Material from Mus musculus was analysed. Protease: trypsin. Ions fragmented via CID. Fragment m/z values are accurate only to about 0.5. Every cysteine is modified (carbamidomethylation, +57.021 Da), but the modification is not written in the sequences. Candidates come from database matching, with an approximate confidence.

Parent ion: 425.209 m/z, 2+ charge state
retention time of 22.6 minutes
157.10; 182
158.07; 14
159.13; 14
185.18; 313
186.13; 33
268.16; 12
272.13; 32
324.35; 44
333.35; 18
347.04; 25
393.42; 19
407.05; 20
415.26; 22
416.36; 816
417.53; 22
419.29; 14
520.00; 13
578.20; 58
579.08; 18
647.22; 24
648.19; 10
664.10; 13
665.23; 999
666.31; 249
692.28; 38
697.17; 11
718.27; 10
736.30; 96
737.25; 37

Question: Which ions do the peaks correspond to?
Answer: [(157.10, "a2"), (185.18, "b2"), (268.16, "y2"), (272.13, "b3"), (324.35, "y5-H2O^2"), (415.26, "y3"), (416.36, "p-H2O^2"), (578.20, "y4"), (579.08, "y4 M+1"), (647.22, "y5-H2O"), (665.23, "y5"), (666.31, "y5 M+1"), (736.30, "y6"), (737.25, "y6 M+1")]

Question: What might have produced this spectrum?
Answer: LASYM(ox)DK(+6) (0.99)

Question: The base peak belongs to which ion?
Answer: m/z 665.23 corresponds to y5, i.e. the last 5 residues (SYMDK), charge 1+.

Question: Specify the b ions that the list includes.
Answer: b2 and b3.

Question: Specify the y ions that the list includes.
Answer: y2, y3, y4, y5 and y6.

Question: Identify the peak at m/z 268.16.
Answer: You are looking at y2 at m/z 268.16, which corresponds to the last 2 residues (DK), charge 1+.